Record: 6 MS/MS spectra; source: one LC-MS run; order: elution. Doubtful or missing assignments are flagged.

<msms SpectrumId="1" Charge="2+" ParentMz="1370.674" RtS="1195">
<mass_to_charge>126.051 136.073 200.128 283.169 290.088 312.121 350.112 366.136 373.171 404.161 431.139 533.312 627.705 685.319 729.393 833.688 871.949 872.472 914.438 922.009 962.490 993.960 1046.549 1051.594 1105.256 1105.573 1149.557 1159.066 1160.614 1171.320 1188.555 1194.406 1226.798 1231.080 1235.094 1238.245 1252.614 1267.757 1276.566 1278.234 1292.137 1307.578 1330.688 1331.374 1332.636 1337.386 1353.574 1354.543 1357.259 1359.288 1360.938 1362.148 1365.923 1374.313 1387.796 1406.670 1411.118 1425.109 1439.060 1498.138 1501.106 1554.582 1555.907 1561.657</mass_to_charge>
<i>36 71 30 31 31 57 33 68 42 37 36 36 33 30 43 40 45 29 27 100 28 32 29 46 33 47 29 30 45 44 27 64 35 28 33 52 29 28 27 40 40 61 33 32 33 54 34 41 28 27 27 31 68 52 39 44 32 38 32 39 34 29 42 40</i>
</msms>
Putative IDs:
1) KEDTAASSTSSSSDPVLDFNISLAVAK 60%
2) GRGGGPGRGGGAGAGPGPGAGAGAGPGPGAATEAR 10%
Different peptides fit this precursor.
Identified fragments (first sequence): {"b3": 373.171, "b14": 1354.543, "precursor-NH3^2+": 1362.148, "b7-H2O": 685.319}

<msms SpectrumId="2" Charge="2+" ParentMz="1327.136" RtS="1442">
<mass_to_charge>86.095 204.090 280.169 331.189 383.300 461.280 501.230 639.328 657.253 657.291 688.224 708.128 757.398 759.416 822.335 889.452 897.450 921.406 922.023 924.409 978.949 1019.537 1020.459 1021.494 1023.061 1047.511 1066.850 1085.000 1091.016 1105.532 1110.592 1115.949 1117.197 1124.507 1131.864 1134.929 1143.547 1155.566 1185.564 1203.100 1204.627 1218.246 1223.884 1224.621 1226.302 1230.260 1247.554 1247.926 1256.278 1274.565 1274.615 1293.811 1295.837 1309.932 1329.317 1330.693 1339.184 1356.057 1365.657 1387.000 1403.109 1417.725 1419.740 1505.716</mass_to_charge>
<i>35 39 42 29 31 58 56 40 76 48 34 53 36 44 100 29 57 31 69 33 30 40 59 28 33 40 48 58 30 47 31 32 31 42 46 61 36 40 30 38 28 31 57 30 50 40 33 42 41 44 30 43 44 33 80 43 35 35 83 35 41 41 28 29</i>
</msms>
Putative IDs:
1) [Acetyl]-MEAATEFVVESPDVVYSPEAIEAK 60%
Identified fragments: {"b7": 822.335, "b6-H2O": 657.253, "b9": 1020.459, "y13": 1417.725, "y7": 757.398, "imm(L/I)": 86.095, "b8": 921.406}

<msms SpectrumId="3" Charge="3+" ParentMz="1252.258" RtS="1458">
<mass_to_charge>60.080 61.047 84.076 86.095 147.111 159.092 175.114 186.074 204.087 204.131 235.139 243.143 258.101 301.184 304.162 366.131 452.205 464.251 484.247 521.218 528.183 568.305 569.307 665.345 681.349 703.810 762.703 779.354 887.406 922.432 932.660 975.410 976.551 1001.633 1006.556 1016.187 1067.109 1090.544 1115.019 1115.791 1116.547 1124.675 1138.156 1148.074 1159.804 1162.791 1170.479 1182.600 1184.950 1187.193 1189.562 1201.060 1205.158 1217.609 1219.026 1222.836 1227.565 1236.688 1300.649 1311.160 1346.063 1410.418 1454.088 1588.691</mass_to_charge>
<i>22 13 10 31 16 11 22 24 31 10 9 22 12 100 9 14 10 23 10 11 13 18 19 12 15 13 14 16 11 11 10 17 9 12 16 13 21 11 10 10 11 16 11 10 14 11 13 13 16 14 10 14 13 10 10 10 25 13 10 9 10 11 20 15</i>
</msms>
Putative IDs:
1) NPSGLVPVLENSQGQLIYESAITC[Carbamidomethyl]EYLDEAYPGK 60%
Identified fragments: {"y3": 301.184, "imm(L/I)": 86.095, "y4": 464.251, "b6": 568.305, "b10": 1006.556, "y7": 779.354, "y1": 147.111, "b7": 665.345, "EYLD internal": 521.218, "b5-NH3": 452.205, "y2": 204.131}

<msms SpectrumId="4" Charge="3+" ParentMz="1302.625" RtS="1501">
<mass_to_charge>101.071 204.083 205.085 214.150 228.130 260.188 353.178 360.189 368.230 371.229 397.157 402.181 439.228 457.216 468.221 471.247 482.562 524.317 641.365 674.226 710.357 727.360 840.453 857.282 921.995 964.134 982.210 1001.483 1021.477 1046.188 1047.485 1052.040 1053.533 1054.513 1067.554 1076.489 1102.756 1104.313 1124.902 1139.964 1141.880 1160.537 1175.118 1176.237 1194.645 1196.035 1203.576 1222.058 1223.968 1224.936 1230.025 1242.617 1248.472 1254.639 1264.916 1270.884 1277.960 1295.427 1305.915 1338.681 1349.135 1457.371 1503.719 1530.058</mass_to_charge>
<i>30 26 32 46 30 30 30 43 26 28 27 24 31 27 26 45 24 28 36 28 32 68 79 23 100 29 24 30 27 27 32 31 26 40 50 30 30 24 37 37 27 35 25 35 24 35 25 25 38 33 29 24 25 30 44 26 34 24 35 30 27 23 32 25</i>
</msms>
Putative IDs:
1) QIQDLEIPSVEVDPC[Carbamidomethyl]GDAQAAAEGAVLGLYEYDELK 60%
Identified fragments: {"b7": 840.453, "b6": 727.360, "y8-H2O": 1054.513, "b3-NH3": 353.178, "a1": 101.071, "y3-H2O": 371.229, "y10": 1242.617}

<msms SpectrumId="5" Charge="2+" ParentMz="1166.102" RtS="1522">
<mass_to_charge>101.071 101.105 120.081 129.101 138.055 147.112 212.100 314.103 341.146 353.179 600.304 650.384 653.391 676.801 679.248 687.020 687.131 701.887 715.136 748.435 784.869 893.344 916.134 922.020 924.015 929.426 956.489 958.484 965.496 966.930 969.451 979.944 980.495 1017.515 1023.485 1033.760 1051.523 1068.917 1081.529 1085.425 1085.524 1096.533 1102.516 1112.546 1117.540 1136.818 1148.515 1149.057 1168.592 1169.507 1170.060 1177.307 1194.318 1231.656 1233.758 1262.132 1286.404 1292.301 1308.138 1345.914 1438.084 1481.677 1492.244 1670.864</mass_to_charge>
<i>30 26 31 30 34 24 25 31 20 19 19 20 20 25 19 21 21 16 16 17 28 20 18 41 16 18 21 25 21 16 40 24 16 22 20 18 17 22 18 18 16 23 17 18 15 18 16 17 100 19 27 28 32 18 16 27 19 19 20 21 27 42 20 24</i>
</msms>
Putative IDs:
1) IGLLDHVTSDWESDINYLLK 90%
Modified residues: none | Molecular formula: C106H163N25O34
Identified fragments: {"y1-H2O": 129.101, "b14^2+": 784.869, "imm(K)": 101.105, "y1": 147.112, "b17^2+": 979.944, "y5": 650.384, "b7": 748.435, "b10": 1051.523}

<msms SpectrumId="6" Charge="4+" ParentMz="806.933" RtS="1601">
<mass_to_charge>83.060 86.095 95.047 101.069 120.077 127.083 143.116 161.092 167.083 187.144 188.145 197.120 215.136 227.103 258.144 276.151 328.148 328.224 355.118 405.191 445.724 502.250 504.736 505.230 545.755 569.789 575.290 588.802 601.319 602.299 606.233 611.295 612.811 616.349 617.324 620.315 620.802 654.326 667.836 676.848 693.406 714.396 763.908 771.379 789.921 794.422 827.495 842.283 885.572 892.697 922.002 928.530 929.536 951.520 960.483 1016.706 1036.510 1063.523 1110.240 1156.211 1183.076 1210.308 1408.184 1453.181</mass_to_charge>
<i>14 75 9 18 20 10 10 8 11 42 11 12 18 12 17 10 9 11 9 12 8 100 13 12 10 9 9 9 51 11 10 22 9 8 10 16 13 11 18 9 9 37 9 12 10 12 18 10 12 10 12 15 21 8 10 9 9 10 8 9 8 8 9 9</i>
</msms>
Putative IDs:
1) TIFPHTAGANQTLLSFAQGDIITLLVPEEK 90%
Modified residues: none | Molecular formula: C147H234N36O45
Identified fragments: {"y4": 502.250, "imm(L/I)": 86.095, "y5": 601.319, "a2": 187.144, "y6": 714.396, "b12-H2O^2+": 611.295, "b2": 215.136, "b13-H2O^2+": 667.836, "y7": 827.495, "y2-H2O": 258.144, "b12^2+": 620.315, "y8": 928.530, "y3": 405.191, "PE internal": 227.103, "TLL internal": 328.224, "a2 13C": 188.145, "y2": 276.151, "b11^2+": 569.789, "b13^2+": 676.848}

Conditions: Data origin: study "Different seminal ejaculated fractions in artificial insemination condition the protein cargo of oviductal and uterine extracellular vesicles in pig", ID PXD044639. In terms of species, the sample is from Sus scrofa domesticus. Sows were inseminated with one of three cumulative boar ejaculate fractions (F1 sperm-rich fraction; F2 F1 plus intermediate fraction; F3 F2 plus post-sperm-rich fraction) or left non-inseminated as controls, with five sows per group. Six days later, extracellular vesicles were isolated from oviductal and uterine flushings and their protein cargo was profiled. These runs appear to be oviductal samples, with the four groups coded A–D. Oviductal flushing EVs isolated by serial ultracentrifugation; in-solution trypsin digestion with ProteaseMax, DTT/IAA; AdvanceBio Peptide Mapping C18 column, 0–40% acetonitrile gradient; Agilent 6550 Q-TOF, positive ESI, auto MS/MS. Sample conditions: strain: Large White x Landrace crossbred sows; time: day 6 after onset of estrus or insemination; method: Agilent 6550 Q-TOF, reversed-phase C18, positive ESI, auto MS/MS. Proteins were cut into peptides with trypsin. The technique used to fragment the peptides was CID.